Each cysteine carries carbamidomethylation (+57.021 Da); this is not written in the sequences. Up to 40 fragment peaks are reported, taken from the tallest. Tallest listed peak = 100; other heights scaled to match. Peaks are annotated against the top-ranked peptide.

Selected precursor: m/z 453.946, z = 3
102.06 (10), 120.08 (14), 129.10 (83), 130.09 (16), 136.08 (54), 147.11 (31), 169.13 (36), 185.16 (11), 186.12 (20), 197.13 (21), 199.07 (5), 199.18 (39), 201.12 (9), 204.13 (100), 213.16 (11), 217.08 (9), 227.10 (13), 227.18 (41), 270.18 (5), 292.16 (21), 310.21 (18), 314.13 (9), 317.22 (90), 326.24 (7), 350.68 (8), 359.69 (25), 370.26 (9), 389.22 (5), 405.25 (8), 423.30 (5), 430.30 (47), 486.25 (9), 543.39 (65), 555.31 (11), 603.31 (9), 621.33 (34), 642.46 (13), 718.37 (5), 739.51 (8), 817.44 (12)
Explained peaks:
m/z 147.11: y1 +K
m/z 204.13: y2 +G
m/z 317.22: y3 +L
m/z 430.30: y4 +L
m/z 543.39: y5 +L
m/z 642.46: y6 +V
m/z 739.51: y7 +P
m/z 370.26: y7^2
m/z 292.16: b2 +YK
m/z 405.25: b3 +L
m/z 621.33: b5 +SE
m/z 718.37: b6 +P
m/z 359.69: b6^2
m/z 817.44: b7 +V
m/z 129.10: y1-H2O
m/z 130.09: y1-NH3
m/z 186.12: y2-H2O
m/z 603.31: b5-H2O
m/z 350.68: b6-H2O^2
m/z 169.13: PV-CO internal
m/z 185.16: VL-CO internal
m/z 197.13: PV internal
m/z 199.07: SE-H2O internal
m/z 199.18: LL-CO internal
m/z 201.12: LS internal
m/z 213.16: VL internal
m/z 217.08: SE internal
m/z 227.10: EP internal
m/z 227.18: LL internal
m/z 310.21: PVL internal
m/z 314.13: SEP internal
m/z 326.24: VLL internal
m/z 423.30: PVLL internal
m/z 102.06: imm E
m/z 136.08: imm Y
Plausible peptides: {"YKLSEPVLLLGK": "99%"}
Mods: none
Formula: C65H110N14O17
Theoretical neutral mass: 1358.8173 Da
Explained intensity: 95%
Bonds covered: 9 of 11
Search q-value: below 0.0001
From protein: Small ribosomal subunit protein uS9 (DPMN_006283, A0A9D4MRP1)
Residues: 49-60

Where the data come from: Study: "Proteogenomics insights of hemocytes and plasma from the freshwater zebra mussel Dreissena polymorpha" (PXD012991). organism=Dreissena polymorpha. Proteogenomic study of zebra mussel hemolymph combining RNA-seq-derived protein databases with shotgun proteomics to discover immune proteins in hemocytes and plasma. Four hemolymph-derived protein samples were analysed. The peptides result from digestion with trypsin. Acquisition instrument: Q Exactive.